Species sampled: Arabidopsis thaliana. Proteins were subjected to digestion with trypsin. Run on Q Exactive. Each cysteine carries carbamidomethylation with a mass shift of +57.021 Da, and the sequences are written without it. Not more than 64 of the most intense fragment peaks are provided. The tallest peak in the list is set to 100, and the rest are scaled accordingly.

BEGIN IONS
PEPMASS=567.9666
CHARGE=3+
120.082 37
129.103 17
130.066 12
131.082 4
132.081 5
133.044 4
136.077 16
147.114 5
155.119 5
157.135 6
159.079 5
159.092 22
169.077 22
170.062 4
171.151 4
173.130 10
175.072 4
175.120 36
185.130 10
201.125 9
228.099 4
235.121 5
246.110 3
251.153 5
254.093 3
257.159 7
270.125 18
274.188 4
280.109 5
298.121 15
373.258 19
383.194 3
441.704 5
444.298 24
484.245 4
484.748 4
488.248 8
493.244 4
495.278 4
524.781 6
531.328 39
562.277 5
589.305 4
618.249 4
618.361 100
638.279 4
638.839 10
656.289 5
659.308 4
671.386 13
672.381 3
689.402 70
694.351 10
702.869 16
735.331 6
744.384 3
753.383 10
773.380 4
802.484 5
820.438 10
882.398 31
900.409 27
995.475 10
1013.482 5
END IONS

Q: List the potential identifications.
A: FPHLTCGSLASSAVVR
Confidence: 99%

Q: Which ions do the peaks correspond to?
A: 618.361 (y6) | 689.402 (y7) | 531.328 (y5) | 120.082 (imm F) | 175.120 (y1) | 882.398 (b8-18) | 900.409 (b8) | 444.298 (y4) | 373.258 (y3) | 671.386 (y7-18) | 185.130 (internal LA) | 173.130 (internal SL-28) | 995.475 (b9-18) | 201.125 (internal SL) | 257.159 (y2-17) | 157.135 (internal LA-28) | 251.153 (internal HL) | 802.484 (y8) | 441.704 (b8-18(2+)) | 159.079 (internal AS) | 235.121 (internal PH) | 228.099 (internal ASS-18) | 131.082 (internal AS-28) | 175.072 (internal SS) | 274.188 (y2) | 133.044 (imm C(cam)) | 495.278 (b4) | 246.110 (internal ASS)